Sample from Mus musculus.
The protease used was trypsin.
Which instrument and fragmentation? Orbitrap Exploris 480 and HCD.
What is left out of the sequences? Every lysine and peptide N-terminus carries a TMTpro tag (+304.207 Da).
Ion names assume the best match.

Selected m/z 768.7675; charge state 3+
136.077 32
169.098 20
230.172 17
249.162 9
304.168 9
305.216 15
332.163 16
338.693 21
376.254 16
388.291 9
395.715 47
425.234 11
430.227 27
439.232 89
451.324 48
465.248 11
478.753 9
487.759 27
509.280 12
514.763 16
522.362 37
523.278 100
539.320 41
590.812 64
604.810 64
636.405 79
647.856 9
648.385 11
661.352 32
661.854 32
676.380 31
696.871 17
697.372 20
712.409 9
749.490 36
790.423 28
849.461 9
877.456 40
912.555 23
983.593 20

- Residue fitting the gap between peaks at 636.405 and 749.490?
  Difference 113.085, in line with leucine or isoleucine (L/I) (residue mass 113.084).

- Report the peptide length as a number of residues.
  15 residues long.

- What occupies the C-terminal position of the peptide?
  K = lysine.

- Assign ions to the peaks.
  {"imm(Y)": 136.077, "int(PA)": 169.098, "whole tag": 305.216, "int(PAY)": 332.163, "b(3)++": 338.693, "b(1)": 376.254, "b(4)++": 395.715, "b(5)-H2O++": 430.227, "b(5)++": 439.232, "y(1)": 451.324, "b(6)-H2O++": 478.753, "b(6)++": 487.759, "b(7)-NH3++": 514.763, "y(2)": 522.362, "b(7)++": 523.278, "b(2)": 539.320, "b(8)++": 604.810, "y(3)": 636.405, "a(3)": 648.385, "b(9)++": 661.352, "b(9)++ iso1": 661.854, "b(3)": 676.380, "b(10)++": 696.871, "b(10)++ iso1": 697.372, "y(4)": 749.490, "b(4)": 790.423, "a(5)": 849.461, "b(5)": 877.456, "y(5)": 912.555, "y(6)": 983.593}

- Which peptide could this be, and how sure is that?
  AYHNSPAYLAYINAK
How sure: high, 99%